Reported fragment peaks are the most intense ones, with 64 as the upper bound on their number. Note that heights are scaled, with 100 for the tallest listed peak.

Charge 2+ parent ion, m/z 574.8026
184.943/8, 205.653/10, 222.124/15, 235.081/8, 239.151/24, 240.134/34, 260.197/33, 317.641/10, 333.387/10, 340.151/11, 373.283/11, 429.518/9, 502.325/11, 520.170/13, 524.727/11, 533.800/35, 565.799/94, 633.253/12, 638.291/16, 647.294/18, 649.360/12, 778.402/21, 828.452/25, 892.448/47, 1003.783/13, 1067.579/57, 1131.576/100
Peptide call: QKNEM(+15.99)EILK, almost certain, 99%
Molecular formula: C48H85N13O17S
Mass error: -0.1 ppm
Intensity explained: 48%
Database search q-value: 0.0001
Protein: ARF guanine-nucleotide exchange factor 2 (GEA2, P39993)
Protein positions: 547-555
Protein's organism: Saccharomyces cerevisiae
Observed mass: 1147.591 Da
Stretches of unproven order: Q1-K2, L8-K9
What each peak is: precursor-H2O 2+ = 565.799, y7 = 892.448, b2-NH3 = 240.134, y2 = 260.197, y7-CH4SO = 828.452, b2-H2O = 239.151, y6 = 778.402, internal-NEM(+15.99)E = 520.170, y5 = 649.360, y4 = 502.325, y3 = 373.283

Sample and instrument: Species of origin: Saccharomyces cerevisiae. Sample details: material: affinity pull-down eluate. Digestion protease: trypsin. The instrument in this experiment was Orbitrap Fusion Lumos. Peaks come from MaxQuant's processed lists, in which most multiply charged fragments are given as 1+.